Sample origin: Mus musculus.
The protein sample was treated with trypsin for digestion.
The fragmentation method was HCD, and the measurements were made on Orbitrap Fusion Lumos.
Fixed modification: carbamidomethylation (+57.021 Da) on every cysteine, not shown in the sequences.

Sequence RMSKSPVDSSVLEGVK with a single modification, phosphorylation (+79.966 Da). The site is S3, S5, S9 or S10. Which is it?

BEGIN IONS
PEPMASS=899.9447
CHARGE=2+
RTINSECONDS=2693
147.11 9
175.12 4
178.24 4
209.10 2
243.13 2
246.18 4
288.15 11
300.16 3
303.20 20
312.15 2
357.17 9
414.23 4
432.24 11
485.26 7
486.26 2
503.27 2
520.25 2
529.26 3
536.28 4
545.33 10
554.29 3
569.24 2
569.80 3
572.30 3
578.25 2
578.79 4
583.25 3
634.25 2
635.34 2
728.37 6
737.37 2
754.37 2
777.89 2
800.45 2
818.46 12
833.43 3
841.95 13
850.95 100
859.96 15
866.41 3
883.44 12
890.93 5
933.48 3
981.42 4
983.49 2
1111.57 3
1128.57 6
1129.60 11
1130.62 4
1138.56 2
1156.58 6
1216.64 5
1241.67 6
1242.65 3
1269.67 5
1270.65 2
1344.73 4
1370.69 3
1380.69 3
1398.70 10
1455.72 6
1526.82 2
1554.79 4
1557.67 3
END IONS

The modification must be on S3, not on S5, to fit b4 at 583.25, y12 at 1216.64 and y13 at 1344.73. S3 fits y8 at 818.46, y11 at 1129.60 and y12 at 1216.64; the alternative, S9, fails to. The observation of y8 at 818.46, y11 at 1129.60 and y12 at 1216.64 is consistent with S3 and inconsistent with S10. The modification is assigned to S3: RMS[+79.9663]KSPVDSSVLEGVK.

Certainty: 99%
Ion assignments: 147.11 is y1, 243.13 is LE internal, 246.18 is y2, 288.15 is b2, 300.16 is LEG internal, 303.20 is y3, 312.15 is PVD internal, 357.17 is b3-H3PO4, 414.23 is y4-H2O, 432.24 is y4, 485.26 is b4-H3PO4, 529.26 is b10-H3PO4++, 545.33 is y5, 569.24 is b10-H2O++, 572.30 is b5-H3PO4, 578.25 is b10++, 578.79 is b11-H3PO4++, 583.25 is b4, 635.34 is b12-H3PO4++, 728.37 is b14-H3PO4++, 777.89 is b15-H3PO4++, 800.45 is y8-H2O, 818.46 is y8, 850.95 is precursor-H3PO4++, 866.41 is b7, 883.44 is b8-H3PO4, 890.93 is precursor-H2O++, 933.48 is y9, 981.42 is b8, 1129.60 is y11, 1156.58 is b11-H3PO4, 1216.64 is y12, 1269.67 is b12-H3PO4, 1344.73 is y13, 1398.70 is b13-H3PO4, 1455.72 is b14-H3PO4, 1554.79 is b15-H3PO4